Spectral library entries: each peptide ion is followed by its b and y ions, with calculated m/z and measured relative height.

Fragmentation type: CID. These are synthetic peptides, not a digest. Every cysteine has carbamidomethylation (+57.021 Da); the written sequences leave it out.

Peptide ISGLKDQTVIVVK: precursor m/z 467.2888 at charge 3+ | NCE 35
147.113 6 y1
173.128 88 y3++
201.123 185 b2
229.670 7 y4++
246.181 9 y2
250.166 1 b5++
258.145 6 b3
279.205 10 y5++
307.679 4 b6++
329.729 8 y6++
345.250 21 y3
371.229 29 b4
371.708 29 b7++
422.232 26 b8++
451.271 13 y8++
458.334 172 y4
471.766 2 b9++
499.324 4 b5
515.319 44 y9++
528.308 14 b10++
557.402 44 y5
571.861 47 y10++
577.843 21 b11++
600.372 999 y11++
614.351 7 b6
627.377 10 b12++
643.888 948 y12++
658.450 26 y6
742.409 10 b7
786.508 3 y7
843.457 18 b8
901.535 8 y8
942.525 5 b9
1029.630 1 y9
1055.609 1 b10
1154.678 1 b11

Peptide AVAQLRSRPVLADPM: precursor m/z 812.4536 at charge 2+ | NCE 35
247.111 2 y2
362.138 1 y3
363.716 1 b7++
370.208 1 b4
433.175 1 y4
441.767 3 b8++
483.293 1 b5
490.293 1 b9++
493.260 1 y9++
539.828 1 b10++
546.259 1 y5
571.311 1 y10++
596.370 3 b11++
631.888 7 b12++
639.394 3 b6
645.328 2 y6
689.402 999 b13++
691.882 2 y12++
726.426 1 b7
727.401 2 y13++
737.928 4 b14++
742.380 4 y7
882.527 5 b8
898.482 1 y8
979.580 1 b9
985.514 2 y9
1078.648 1 b10
1141.615 1 y10
1191.732 1 b11
1254.699 1 y11
1262.769 1 b12
1377.796 1 b13
1382.757 1 y12

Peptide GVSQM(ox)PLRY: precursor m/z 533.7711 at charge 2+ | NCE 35
157.097 17 b2
182.081 39 y1
244.129 21 b3
274.663 3 y4++
338.182 375 y2
348.181 17 y5++
372.188 30 b4
412.210 110 y6++
443.234 780 b8++
451.266 18 y3
455.726 999 y7++
505.260 12 y8++
519.223 299 b5
548.319 793 y4
616.276 12 b6
695.354 314 y5
729.360 216 b7
823.413 49 y6
885.461 94 b8
910.445 169 y7

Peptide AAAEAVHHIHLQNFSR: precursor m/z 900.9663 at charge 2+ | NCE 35
262.151 4 y2
343.161 52 b4
394.196 2 b8++
409.219 29 y3
414.198 61 b5
507.778 21 y8++
513.267 54 b6
519.267 19 b10++
523.262 119 y4
576.307 80 y9++
644.837 377 y10++
650.326 403 b7
651.321 272 y5
694.371 65 y11++
696.860 41 b13++
729.889 267 y12++
764.405 365 y6
770.394 69 b14++
787.385 550 b8
794.411 78 y13++
829.929 177 y14++
865.448 104 y15++
1014.548 816 y8
1037.528 190 b10
1150.612 250 b11
1151.607 999 y9
1278.670 82 b12
1288.666 533 y10
1387.734 91 y11
1392.713 20 b13
1458.771 14 y12
1539.781 35 b14
1587.814 6 y13
1626.814 24 b15
1658.851 2 y14

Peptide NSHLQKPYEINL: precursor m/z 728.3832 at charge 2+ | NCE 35
246.145 61 y2
339.141 112 b3
359.229 42 y3
403.219 3 b7++
452.225 159 b4
484.751 24 b8++
488.271 222 y4
549.272 111 b9++
559.316 8 y9++
580.284 403 b5
605.814 475 b10++
627.846 999 y10++
651.335 21 y5
662.836 457 b11++
671.362 190 y11++
708.379 222 b6
748.388 235 y6
805.432 24 b7
876.483 226 y7
968.495 89 b8
1004.541 175 y8
1097.537 199 b9
1117.625 176 y9
1210.621 271 b10
1254.684 13 y10
1341.716 1 y11

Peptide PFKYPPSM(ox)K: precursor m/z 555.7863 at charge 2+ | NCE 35
245.128 239 b2
288.147 23 y5++
294.148 31 y2
317.173 25 b5++
373.223 297 b3
381.180 81 y3
409.216 52 b7++
433.726 276 y7++
478.233 117 y4
482.733 108 b8++
507.260 261 y8++
536.287 765 b4
575.286 999 y5
633.340 62 b5
730.392 30 b6
738.349 672 y6
817.424 50 b7
866.444 414 y7
964.460 97 b8
1013.512 50 y8

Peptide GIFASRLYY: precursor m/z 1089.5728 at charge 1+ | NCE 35
318.181 19 b3
345.145 17 y2
389.218 38 b4
458.229 19 y3
476.250 38 b5
614.330 64 y4
632.352 391 b6
701.362 59 y5
745.436 129 b7
772.399 50 y6
908.499 999 b8
919.467 59 y7
1032.551 12 y8

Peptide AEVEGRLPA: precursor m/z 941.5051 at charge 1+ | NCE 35
300.155 23 b3
300.192 23 y3
429.198 31 b4
456.293 21 y4
486.219 19 b5
513.314 752 y5
642.321 999 b6
642.357 999 y6
741.425 872 y7
755.405 365 b7
852.457 87 b8
870.468 355 y8

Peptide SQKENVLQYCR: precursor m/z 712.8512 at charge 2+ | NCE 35
216.098 47 b2
294.143 5 b5++
335.150 106 y2
344.193 53 b3
370.181 70 y5++
400.219 5 b7++
464.248 6 b8++
473.235 219 b4
498.213 407 y3
541.258 44 y8++
587.278 88 b5
605.306 999 y9++
626.271 449 y4
669.335 187 y10++
686.347 470 b6
739.356 789 y5
799.431 190 b7
838.424 198 y6
927.489 193 b8
952.467 551 y7
1081.510 634 y8
1090.553 94 b9
1209.604 174 y9
1250.583 77 b10

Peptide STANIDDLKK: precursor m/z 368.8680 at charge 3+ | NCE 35
138.108 1 y2++
147.113 18 y1
189.087 106 b2
260.124 4 b3
275.208 18 y2
366.219 1 y6++
374.167 7 b4
388.292 20 y3
458.759 999 y8++
479.746 21 b9++
487.251 12 b5
503.319 71 y4
509.282 146 y9++
602.278 4 b6
618.346 45 y5
717.305 5 b7
731.430 17 y6
830.389 1 b8
845.473 3 y7
958.484 1 b9

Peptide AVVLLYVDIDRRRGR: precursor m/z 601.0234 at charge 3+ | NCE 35
171.113 38 b2
175.119 172 y1
232.140 28 y2
270.181 269 b3
350.726 678 y5++
383.265 217 b4
388.242 47 y3
408.239 32 y6++
464.781 507 y7++
496.349 262 b5
522.294 139 y8++
544.343 512 y4
571.829 211 y9++
629.364 57 b11++
653.360 999 y10++
659.413 233 b6
700.444 123 y5
707.414 58 b12++
709.902 201 y11++
758.481 418 b7
766.444 432 y12++
785.465 261 b13++
813.976 657 b14++
815.979 575 y13++
865.513 22 y14++
873.508 636 b8
928.555 11 y7
986.592 46 b9
1043.582 12 y8
1101.619 38 b10
1142.650 2 y9
1257.720 2 b11
1413.821 2 b12

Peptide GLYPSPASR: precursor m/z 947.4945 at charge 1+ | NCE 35
333.188 13 y3
334.176 70 b3
430.241 561 y4
431.229 41 b4
517.273 72 y5
518.261 119 b5
614.326 999 y6
615.314 59 b6
686.351 116 b7
773.383 151 b8
777.389 536 y7
890.473 111 y8

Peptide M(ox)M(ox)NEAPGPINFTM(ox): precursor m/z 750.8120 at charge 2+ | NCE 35
267.101 38 y2
295.078 19 b2
409.121 13 b3
414.169 28 y3
528.212 112 y4
538.164 178 b4
609.201 722 b5
641.296 37 y5
706.253 68 b6
738.349 48 y6
763.275 33 b7
795.371 20 y7
860.328 9 b8
892.423 999 y8
963.460 231 y9
973.412 162 b9
1087.455 41 b10
1092.503 9 y10
1206.546 15 y11
1234.523 47 b11
1335.571 56 b12

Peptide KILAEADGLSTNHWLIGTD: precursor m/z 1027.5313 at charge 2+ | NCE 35
292.114 6 y3
355.270 86 b3
405.198 68 y4
426.307 86 b4
456.263 25 b9++
518.282 90 y5
550.303 31 b11++
555.350 182 b5
572.275 38 y10++
607.325 20 b12++
626.387 201 b6
657.328 22 y12++
704.361 216 y6
741.414 987 b7
750.360 51 y14++
768.894 135 b14++
798.436 139 b8
841.420 160 y7
850.400 40 y16++
906.942 46 y17++
910.489 623 b17++
911.520 999 b9
955.463 140 y8
961.013 80 b18++
963.484 85 y18++
998.552 231 b10
1056.511 75 y9
1099.599 66 b11
1143.543 342 y10
1213.642 124 b12
1256.627 61 y11
1313.648 510 y12
1350.701 198 b13
1428.675 118 y13
1499.713 94 y14
1536.781 179 b14
1628.755 42 y15
1649.865 107 b15
1699.792 38 y16
1762.949 13 b16
1812.876 17 y17
1925.960 11 y18